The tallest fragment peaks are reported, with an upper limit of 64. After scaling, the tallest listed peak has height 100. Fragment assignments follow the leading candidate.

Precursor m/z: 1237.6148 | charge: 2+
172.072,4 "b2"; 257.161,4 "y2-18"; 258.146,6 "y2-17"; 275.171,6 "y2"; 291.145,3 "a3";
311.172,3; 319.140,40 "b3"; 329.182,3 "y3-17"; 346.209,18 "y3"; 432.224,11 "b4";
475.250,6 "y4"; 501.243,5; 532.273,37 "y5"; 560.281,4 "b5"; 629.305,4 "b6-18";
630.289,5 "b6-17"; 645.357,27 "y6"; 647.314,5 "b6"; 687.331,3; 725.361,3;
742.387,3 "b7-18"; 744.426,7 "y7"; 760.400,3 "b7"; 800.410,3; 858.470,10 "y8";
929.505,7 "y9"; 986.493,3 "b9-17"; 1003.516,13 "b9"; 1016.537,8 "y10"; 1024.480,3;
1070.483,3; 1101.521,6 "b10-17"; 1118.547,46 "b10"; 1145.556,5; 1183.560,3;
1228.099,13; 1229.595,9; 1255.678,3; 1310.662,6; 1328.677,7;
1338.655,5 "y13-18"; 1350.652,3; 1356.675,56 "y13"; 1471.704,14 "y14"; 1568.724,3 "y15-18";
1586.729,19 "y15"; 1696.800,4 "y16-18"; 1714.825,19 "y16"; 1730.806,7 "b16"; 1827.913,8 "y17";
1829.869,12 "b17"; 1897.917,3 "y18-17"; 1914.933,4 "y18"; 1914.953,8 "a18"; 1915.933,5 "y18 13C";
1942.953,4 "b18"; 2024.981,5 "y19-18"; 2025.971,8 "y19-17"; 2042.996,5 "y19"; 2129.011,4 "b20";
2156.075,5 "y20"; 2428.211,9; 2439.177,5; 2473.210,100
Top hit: NGFIQSLKDDPS(+27.99)QSANVLGEAQK
Posterior probability: 0.85
Chemical formula: C105H168N30O39
Calculated monoisotopic mass: 2473.2085 Da
Bonds covered: 18 of 22
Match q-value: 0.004
Source protein: Immunoglobulin G-binding protein A (spa, P38507)
Location: 62-84
Measured neutral mass: 2473.215 Da
Order not fixed by the main ion series: N1-G2, P11-Q13, Q22-K23

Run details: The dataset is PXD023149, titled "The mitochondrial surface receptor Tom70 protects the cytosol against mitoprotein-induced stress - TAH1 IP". Species of origin: Saccharomyces cerevisiae. Conditions of this sample: material: cell lysate; extract: GFP-Trap immunoprecipitate. The proteins were cleaved with trypsin. Acquisition was done on Q Exactive HF. Peaks come from MaxQuant's processed lists, in which most multiply charged fragments are given as 1+.